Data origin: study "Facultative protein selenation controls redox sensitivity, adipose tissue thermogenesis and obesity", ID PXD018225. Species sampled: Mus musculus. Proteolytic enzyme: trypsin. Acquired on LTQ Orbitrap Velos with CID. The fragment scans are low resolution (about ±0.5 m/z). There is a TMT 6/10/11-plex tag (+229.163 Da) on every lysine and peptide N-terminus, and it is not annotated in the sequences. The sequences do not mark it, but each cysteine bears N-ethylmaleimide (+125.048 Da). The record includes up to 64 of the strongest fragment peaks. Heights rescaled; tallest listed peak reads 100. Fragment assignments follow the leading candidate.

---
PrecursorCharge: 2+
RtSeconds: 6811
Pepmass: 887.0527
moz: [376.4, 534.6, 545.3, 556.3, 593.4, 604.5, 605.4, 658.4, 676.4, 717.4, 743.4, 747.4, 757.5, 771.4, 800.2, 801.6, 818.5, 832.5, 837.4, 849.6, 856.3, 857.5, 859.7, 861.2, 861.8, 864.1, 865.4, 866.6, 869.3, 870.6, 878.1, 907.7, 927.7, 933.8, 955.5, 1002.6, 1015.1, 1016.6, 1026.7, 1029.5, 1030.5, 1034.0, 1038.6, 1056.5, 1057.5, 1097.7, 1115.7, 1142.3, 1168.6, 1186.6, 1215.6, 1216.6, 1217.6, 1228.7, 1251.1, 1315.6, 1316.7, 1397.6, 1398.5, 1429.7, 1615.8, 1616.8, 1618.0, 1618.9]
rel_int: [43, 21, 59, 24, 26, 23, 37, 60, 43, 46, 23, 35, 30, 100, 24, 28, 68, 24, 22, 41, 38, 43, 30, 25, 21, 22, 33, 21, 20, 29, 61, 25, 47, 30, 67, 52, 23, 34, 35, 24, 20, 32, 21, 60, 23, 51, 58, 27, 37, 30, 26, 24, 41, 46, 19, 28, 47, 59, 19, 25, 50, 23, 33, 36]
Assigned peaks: 376.4 = y1; 605.4 = y4; 676.4 = y5; 747.4 = y6; 818.5 = y7; 1002.6 = y9; 1115.7 = y10; 1228.7 = y11; 545.3 = b3; 658.4 = b4; 771.4 = b5; 955.5 = b7; 1026.7 = b8; 1097.7 = b9; 1168.6 = b10; 743.4 = a5; 878.1 = precursor-H2O++
Proposed peptide: SLDLLLAAAAATGK (99%)
Modifications: only the fixed ones; Monoisotopic mass: 1772.0813 Da; Matched intensity: 38%; Bond coverage: 8 of 13; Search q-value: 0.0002; Protein: Mediator of RNA polymerase II transcription subunit 24 (Med24, Q99K74); Stretches of unproven order: S1-D3, L6-A7, A11-G13